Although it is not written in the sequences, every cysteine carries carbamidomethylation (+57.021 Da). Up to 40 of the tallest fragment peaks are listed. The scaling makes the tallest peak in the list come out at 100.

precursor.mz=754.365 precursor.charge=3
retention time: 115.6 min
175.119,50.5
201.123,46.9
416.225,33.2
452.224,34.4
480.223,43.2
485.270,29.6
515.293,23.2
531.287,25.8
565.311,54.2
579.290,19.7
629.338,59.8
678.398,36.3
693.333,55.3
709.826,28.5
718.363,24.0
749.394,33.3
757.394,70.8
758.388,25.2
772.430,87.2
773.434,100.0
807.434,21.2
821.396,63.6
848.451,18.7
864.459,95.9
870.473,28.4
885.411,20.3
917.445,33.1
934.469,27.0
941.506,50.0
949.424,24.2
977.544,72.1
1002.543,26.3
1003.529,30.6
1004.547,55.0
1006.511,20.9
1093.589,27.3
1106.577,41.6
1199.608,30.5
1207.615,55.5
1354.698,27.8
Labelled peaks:
y1	175.119
y4-64	416.225
y4	480.223
b5	485.270
y5-64	515.293
y5	579.290
y6-64	629.338
y6	693.333
y7-64	757.394
y7	821.396
y8-64	870.473
b9	885.411
y8-17	917.445
y8	934.469
Putative peptide: GVTNIGNNDIEEALQNVSM(ox)AR
Est. probability: 0.90
Calculated monoisotopic mass: 2260.0754 Da; Cleavages seen: 8 of 20; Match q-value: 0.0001; Source protein: DAGL (MEDL_4454, A0A8S3Q2L2); Taxon: Mytilus edulis

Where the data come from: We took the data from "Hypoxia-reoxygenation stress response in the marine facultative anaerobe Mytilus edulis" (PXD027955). Species of origin: Mytilus edulis. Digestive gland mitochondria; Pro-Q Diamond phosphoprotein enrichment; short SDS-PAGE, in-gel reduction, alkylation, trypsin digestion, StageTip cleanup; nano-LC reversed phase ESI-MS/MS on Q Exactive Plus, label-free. Conditions of this sample: material: digestive gland mitochondria; extract: phosphoprotein enrichment; treatment: normoxic control. The sample was digested using trypsin.